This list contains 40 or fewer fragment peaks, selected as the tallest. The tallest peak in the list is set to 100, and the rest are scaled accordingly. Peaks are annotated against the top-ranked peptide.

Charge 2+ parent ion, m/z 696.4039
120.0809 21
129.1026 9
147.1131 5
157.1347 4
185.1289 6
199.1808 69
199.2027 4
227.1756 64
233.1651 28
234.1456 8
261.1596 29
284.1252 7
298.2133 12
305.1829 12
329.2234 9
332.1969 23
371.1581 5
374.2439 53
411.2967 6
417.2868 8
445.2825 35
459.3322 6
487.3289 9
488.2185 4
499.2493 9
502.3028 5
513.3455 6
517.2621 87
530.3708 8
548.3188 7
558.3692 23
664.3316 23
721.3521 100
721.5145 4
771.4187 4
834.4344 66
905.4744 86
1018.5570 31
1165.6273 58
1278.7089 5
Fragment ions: {"y1 +K": 147.11, "y2 +S": 234.15, "y3 +A": 305.18, "y5 +PD": 517.26, "y6 +F": 664.33, "y7 +G": 721.35, "y8 +L": 834.43, "y9 +A": 905.47, "y10 +L": 1018.56, "y11 +F": 1165.63, "y12 +I": 1278.71, "b2 +II": 227.18, "b3 +F": 374.24, "b4 +L": 487.33, "b5 +A": 558.37, "y1-H2O": 129.10, "y5-H2O": 499.25, "a2": 199.18, "a4": 459.33, "a5": 530.37, "LA-CO internal": 157.13, "LA internal": 185.13, "IF-CO internal": 233.17, "IF internal": 261.16, "PDA internal": 284.13, "LAL internal": 298.21, "FLA internal": 332.20, "PDAS internal": 371.16, "IFLA internal": 445.28, "imm F": 120.08}
Possible peptides:
  IIFLALGFPDASK (confidence 99%)
Error: +5.2 ppm
Matched intensity: 94%
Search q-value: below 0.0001
Source protein: Glycosyl transferase group 1 (Celly_2637, F0R9V9)
Protein positions: 4-16
Protein's organism: Cellulophaga lytica
Order not fixed by the main ion series: P9-D10

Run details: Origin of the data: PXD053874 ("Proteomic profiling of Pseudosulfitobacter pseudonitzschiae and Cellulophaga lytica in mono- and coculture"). Species in the dataset: Cellulophaga lytica and Pseudosulfitobacter pseudonitzschiae. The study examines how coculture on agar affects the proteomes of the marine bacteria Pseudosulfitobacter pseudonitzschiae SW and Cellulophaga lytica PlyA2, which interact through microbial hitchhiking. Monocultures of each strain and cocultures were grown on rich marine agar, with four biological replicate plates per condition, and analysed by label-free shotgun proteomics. Sample conditions: material: cells from agar colonies; medium: RMAR agar (1.2% agar). Enzyme: trypsin. The peptide ions were fragmented by HCD; the mass spectrometer was Orbitrap Exploris 480.